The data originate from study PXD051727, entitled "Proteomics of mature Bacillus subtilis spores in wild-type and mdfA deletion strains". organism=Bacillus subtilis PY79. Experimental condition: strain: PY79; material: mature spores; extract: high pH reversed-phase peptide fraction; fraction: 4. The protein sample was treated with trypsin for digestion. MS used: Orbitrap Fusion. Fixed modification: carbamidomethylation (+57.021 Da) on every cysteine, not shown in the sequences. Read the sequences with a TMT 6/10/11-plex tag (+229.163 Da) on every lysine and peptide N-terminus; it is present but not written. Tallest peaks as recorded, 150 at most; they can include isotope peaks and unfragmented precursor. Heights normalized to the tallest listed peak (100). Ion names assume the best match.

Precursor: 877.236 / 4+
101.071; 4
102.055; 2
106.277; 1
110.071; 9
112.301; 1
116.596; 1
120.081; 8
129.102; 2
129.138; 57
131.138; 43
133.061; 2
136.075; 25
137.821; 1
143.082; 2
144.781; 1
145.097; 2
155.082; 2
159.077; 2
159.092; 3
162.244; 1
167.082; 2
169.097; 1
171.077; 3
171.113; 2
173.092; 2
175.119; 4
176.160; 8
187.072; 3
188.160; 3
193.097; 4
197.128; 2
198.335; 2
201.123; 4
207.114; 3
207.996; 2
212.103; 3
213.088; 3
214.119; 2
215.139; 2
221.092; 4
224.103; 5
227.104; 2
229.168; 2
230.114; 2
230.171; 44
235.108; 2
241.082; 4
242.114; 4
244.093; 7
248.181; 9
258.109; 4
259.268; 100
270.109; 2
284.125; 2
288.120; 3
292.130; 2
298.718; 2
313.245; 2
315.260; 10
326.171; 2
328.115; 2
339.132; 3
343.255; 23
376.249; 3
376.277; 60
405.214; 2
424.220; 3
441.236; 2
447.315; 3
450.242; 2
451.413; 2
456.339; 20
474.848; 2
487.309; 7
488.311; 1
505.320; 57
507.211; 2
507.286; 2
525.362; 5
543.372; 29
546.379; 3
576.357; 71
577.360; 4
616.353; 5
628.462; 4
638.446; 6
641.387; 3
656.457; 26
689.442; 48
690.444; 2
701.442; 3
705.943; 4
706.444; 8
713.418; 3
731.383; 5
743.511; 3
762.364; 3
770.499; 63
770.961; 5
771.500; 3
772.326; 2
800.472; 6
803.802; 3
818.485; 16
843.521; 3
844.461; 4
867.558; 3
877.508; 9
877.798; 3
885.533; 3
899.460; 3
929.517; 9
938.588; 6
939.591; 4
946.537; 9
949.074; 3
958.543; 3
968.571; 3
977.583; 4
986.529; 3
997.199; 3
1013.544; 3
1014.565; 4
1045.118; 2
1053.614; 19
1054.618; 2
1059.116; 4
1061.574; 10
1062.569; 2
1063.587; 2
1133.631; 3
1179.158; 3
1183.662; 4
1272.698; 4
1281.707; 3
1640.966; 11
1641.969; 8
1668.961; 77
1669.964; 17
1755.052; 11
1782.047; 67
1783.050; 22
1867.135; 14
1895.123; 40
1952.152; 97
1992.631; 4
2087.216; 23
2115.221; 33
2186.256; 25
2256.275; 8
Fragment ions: [(101.071, "Imm-Q"), (102.055, "Imm-E"), (129.138, "reporter ion"), (131.138, "reporter ion"), (136.075, "Imm-Y"), (145.097, "internal TA-CO"), (155.082, "internal TA-H2O"), (159.077, "internal AS"), (169.097, "internal PA"), (171.113, "internal IG"), (173.092, "internal TA"), (187.072, "internal AN(+0.98)"), (193.097, "internal GY-CO"), (201.123, "internal IS"), (207.114, "internal YA-CO"), (212.103, "internal NP"), (221.092, "internal GY"), (230.114, "internal QE-CO"), (230.171, "intact tag"), (235.108, "internal YA"), (244.093, "internal DQ"), (258.109, "internal QE"), (270.109, "internal TAD-H2O"), (284.125, "internal PAN(+0.98)"), (288.120, "internal TAD"), (292.130, "internal GYA"), (315.260, "a1"), (343.255, "b1"), (376.277, "y1"), (405.214, "internal IGYA"), (456.339, "b2"), (487.309, "y2-H2O"), (488.311, "y2-H2O isotope"), (505.320, "y2"), (525.362, "b3-H2O"), (543.372, "b3"), (576.357, "y3"), (577.360, "y3 isotope"), (616.353, "internal KEE"), (628.462, "a4"), (638.446, "b4-H2O"), (641.387, "internal PAN(+0.98)K"), (656.457, "b4"), (689.442, "y4"), (690.444, "y4 isotope"), (705.943, "b9^2+"), (731.383, "internal N(+0.98)KEE"), (770.499, "b5"), (771.500, "b5 isotope"), (800.472, "y5-H2O"), (818.485, "y5"), (867.558, "b6"), (929.517, "y6-NH3"), (938.588, "b7"), (939.591, "b7 isotope"), (946.537, "y6"), (1053.614, "b8"), (1054.618, "b8 isotope"), (1061.574, "y7"), (1062.569, "y7 isotope"), (1179.158, "b18-NH3^2+"), (1640.966, "a11"), (1641.969, "a11 isotope"), (1668.961, "b11"), (1669.964, "b11 isotope"), (1782.047, "b12"), (1783.050, "b12 isotope"), (1867.135, "a13"), (1895.123, "b13"), (1952.152, "b14"), (2087.216, "a15"), (2115.221, "b15"), (2186.256, "b16"), (2256.275, "b17-NH3")]
Rank 1: IISINPAN(+0.98)KEEIIGYASTADQELAEK 0.99
Elemental formula: C147[13C]12H260N33[15N]3O51
Calculated mass: 3504.9172 Da
Intensity explained: 78%
Cleavages seen: 22 of 25
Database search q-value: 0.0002
Protein match: 1-pyrroline-5-carboxylate dehydrogenase (rocA, P39634)
Residues: 52-77
Organism: Bacillus subtilis
Measured neutral mass: 3504.915 Da
Residues the ladder does not order: S17-A19